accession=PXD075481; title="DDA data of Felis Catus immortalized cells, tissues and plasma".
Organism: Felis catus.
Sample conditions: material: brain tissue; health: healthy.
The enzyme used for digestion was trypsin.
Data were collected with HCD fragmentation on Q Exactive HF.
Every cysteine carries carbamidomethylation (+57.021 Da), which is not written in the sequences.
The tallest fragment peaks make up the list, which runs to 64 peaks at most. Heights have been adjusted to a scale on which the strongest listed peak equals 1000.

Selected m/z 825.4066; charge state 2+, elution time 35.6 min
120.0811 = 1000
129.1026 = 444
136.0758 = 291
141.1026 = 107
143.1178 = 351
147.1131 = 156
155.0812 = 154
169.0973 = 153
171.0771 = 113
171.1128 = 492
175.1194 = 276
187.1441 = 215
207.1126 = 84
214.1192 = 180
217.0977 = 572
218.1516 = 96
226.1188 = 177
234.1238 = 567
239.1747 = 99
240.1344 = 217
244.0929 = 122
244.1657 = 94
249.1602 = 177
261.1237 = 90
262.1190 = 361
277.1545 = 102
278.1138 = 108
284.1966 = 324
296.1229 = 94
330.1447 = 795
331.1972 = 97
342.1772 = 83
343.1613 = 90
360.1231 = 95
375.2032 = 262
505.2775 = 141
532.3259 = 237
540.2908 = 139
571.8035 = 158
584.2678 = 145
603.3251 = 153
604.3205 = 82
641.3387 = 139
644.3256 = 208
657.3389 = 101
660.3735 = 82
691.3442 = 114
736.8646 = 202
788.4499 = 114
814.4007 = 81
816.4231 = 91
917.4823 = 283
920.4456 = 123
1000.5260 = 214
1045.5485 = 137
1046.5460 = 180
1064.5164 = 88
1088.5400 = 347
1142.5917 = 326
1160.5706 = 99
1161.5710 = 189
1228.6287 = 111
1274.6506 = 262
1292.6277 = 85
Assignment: IPM(ox)DIM(ox)EQQPFLR
Conf.: 95%
Alternatives: -
Calculated monoisotopic mass: 1648.7953 Da; Error: +2.0 ppm; Share of listed intensity explained: 20%; Precursor neutral mass: 1648.799 Da
Annotated peaks: 175.1194 y1 | 532.3259 y4 | 660.3735 y5 | 788.4499 y6 | 917.4823 y7 | 1064.5164 y8 | 1292.6277 y10 | 1000.5260 y8-CH4SO | 1160.5706 y9-NH3 | 1228.6287 y10-CH4SO | 120.0811 imm. F
Likely also present: AVIYNPATQADWTAK [z=2] - 147.1131 y1 | 171.1128 b2 | 218.1516 y2 | 284.1966 b3 | 505.2775 y4 | 691.3442 y6 | 920.4456 y8 | 1088.5400 y10